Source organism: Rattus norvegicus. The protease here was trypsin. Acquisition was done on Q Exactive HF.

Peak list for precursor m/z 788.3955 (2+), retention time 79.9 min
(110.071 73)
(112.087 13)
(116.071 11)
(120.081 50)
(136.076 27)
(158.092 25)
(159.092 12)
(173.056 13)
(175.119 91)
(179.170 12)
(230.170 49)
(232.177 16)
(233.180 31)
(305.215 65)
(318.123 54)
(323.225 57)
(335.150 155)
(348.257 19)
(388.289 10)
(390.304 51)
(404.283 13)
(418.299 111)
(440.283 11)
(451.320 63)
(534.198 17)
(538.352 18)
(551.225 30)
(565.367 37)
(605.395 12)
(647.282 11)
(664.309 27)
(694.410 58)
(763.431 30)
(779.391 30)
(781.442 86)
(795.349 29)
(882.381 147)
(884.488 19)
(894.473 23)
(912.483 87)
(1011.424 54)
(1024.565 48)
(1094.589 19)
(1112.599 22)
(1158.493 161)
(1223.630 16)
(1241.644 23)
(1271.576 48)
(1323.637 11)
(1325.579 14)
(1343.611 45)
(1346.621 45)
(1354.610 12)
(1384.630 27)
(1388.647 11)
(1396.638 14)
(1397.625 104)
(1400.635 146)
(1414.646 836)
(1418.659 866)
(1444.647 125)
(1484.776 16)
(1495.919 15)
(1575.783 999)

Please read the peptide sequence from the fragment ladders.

The precursor at m/z 788.3955, charge 2+, has a neutral mass of 1574.776 Da.

y series, read from the C-terminus, starting from water plus a proton (19.018):
y1 175.119: +156.101 = R
y2 335.150: +160.031 = C(+57.02)
y4 551.225: +216.075 = a gap that may be D + T, or E + S (this step gives no order)
y5 664.309: +113.084 = L/I
y6 795.349: +131.040 = M
y7 882.381: +87.032 = S
y8 1011.424: +129.043 = E
y9 1158.493: +147.069 = F
From the last y ion to the intact peptide (MH+): 417.29 = L/I with the terminal +304.21

b series (read from the N-terminus; start 1.007, a proton):
b1 418.299: +417.292 = L/I with the terminal +304.21
b2 565.367: +147.068 = F
b3 694.410: +129.043 = E
b4 781.442: +87.032 = S
b5 912.483: +131.041 = M
b7 1112.599: +200.116 = a gap that may be L/I + S, or T + V (this step gives no order)
b8 1241.644: +129.045 = E
How far from the last b ion to MH+ minus water? 316.13 = a gap that may be C(+57.02) + R (this step gives no order)

Between the cleavages of b 1112.599 and y 551.225, by the precursor mass: 87.03 = S

The spectrum matches [+304.2071]-LFESMLSEC[+57.0215]R, whose calculated mass is 1574.776 Da. The mass differences alone cannot distinguish L from I.

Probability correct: 99%
Ions assigned: 112.087 (immonium R-17), 120.081 (immonium F), 158.092 (y1-17), 175.119 (y1), 305.215 (tag ion), 318.123 (y2-17), 335.150 (y2), 390.304 (a1), 418.299 (b1), 534.198 (y4-17), 551.225 (y4), 565.367 (b2), 647.282 (y5-17), 664.309 (y5), 694.410 (b3), 763.431 (b4-18), 779.391 (precursor-18^2), 781.442 (b4), 795.349 (y6), 882.381 (y7), 884.488 (a5), 894.473 (b5-18), 912.483 (b5), 1011.424 (y8), 1094.589 (b7-18), 1112.599 (b7), 1158.493 (y9), 1223.630 (b8-18), 1241.644 (b8), 1575.783 (precursor)